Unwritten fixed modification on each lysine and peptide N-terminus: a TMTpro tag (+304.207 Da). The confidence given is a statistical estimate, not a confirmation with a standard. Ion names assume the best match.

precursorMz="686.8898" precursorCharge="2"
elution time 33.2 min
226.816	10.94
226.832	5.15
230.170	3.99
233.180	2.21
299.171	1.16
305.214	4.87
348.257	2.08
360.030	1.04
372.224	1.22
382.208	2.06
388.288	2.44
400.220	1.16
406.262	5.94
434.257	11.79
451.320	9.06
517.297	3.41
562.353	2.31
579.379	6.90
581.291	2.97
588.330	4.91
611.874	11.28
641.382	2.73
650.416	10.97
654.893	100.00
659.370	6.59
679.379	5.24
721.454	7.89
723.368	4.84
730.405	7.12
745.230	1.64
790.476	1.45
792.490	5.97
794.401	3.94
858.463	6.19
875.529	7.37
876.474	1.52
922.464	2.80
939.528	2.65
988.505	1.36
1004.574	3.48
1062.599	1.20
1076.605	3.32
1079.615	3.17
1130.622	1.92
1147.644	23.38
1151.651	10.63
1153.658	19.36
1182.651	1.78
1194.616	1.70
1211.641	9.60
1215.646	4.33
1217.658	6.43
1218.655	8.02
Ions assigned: 451.320 [y1 +K], 579.379 [y2 +Q], 650.416 [y3 +A], 721.454 [y4 +A], 792.490 [y5 +A], 939.528 [y6 +M[+15.9949]], 434.257 [b1 +E], 581.291 [b2 +M[+15.9949]], 723.368 [b4 +AA], 794.401 [b5 +A], 922.464 [b6 +Q], 562.353 [y2-NH3], 875.529 [y6-CH4SO], 517.297 [b2-CH4SO], 588.330 [b3-CH4SO], 659.370 [b4-CH4SO], 730.405 [b5-CH4SO], 858.463 [b6-CH4SO], 406.262 [a1], 654.893 [parent-CH4SO²⁺], 305.214 [intact tag]
Top candidate: EM[+15.9949]AAAQK (very strong)
Mods: oxidation on M2
Elemental formula: C46[13C]14H103N11[15N]4O18S
Monoisotopic mass: 1371.7677 Da
Intensity explained: 58%
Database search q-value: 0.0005
Measured neutral mass: 1371.765 Da
Order not shown by the fragments: none

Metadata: The proteins were cleaved with trypsin. Note that the instrument was Orbitrap Fusion Lumos.